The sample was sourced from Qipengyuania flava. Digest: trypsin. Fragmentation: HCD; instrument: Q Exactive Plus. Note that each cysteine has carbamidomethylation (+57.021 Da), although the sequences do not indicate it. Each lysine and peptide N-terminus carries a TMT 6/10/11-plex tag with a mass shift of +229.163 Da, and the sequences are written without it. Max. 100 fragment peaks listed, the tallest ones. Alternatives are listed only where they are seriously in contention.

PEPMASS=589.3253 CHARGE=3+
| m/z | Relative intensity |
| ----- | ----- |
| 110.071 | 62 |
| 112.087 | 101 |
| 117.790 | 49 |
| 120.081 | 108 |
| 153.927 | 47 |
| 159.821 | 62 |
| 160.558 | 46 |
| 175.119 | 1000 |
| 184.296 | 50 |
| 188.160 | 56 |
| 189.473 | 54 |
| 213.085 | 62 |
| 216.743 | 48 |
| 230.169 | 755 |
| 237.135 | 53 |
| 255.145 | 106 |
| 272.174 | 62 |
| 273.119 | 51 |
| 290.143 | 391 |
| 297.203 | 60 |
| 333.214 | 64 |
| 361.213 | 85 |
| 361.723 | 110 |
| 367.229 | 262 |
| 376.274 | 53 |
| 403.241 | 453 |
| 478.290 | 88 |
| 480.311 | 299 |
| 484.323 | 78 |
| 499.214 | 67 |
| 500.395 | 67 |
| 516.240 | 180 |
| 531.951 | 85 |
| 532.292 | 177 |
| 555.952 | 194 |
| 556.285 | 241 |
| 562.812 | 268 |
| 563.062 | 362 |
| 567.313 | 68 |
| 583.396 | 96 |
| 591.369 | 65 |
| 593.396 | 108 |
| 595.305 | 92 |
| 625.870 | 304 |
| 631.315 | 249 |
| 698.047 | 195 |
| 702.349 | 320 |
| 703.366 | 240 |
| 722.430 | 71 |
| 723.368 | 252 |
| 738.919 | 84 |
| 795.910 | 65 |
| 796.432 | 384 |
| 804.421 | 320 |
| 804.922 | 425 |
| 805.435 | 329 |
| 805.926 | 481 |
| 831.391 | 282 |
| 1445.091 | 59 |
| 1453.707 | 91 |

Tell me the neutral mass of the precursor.
In daltons, 1764.954, from (m/z − 1.00728) × 3.

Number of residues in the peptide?
It contains 12 residues.

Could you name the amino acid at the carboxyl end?
Arginine, written R.

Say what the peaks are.
175.119 = y1, 290.143 = y2, 516.240 = y4, 361.213 = b1, 595.305 = b3, 723.368 = b5, 625.870 = b8 2+, 738.919 = b10 2+, 796.432 = b11 2+, 273.119 = y2-NH3, 499.214 = y4-NH3, 333.214 = a1, 567.313 = a3, 112.087 = imm(R-NH3), 120.081 = imm(F), 230.169 = whole tag

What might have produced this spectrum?
* MSFAGLGKPEDR (95%)

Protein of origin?
Cytochrome c domain-containing protein (EKJ_06970, A0A3T1CFU8), residues 148 to 159; number of other genes with the same peptide: 1.